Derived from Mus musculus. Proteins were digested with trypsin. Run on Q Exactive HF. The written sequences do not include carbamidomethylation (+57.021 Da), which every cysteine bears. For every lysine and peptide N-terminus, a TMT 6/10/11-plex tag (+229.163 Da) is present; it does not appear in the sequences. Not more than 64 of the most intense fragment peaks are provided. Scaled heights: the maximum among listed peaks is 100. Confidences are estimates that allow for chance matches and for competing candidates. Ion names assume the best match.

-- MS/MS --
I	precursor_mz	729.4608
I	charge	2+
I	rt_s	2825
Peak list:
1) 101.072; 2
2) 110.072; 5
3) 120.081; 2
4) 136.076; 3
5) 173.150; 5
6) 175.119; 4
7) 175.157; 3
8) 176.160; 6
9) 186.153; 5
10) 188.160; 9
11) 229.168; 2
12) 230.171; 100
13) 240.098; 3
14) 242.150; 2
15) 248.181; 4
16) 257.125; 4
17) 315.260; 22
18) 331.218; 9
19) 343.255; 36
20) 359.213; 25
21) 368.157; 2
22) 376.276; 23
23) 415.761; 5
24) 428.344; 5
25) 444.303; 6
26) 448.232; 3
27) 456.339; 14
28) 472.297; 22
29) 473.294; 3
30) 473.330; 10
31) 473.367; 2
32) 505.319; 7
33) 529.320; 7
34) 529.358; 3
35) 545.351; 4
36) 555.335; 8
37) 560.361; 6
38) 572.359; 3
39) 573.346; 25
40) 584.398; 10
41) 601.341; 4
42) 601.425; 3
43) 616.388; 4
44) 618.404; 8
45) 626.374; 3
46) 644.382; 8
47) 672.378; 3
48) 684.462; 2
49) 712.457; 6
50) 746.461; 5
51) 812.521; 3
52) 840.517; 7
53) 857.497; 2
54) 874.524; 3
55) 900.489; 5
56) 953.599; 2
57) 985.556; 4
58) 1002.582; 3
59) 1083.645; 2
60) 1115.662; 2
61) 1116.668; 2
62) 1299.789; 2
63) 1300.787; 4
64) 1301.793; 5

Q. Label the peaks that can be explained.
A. 101.072 immonium Q, 230.171 whole tag, 315.260 a1, 343.255 b1, 376.276 y1, 428.344 a2, 456.339 b2, 505.319 y2, 584.398 b3, 618.404 y3, 684.462 a4, 712.457 b4, 746.461 y4, 812.521 a5, 840.517 b5, 857.497 y5-NH3, 874.524 y5, 953.599 b6, 985.556 y6-NH3, 1002.582 y6, 1115.662 y7, 1116.668 y7+i

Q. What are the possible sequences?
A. LIQQQLEK [99%]

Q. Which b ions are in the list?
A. b1, b2, b3, b4, b5 and b6.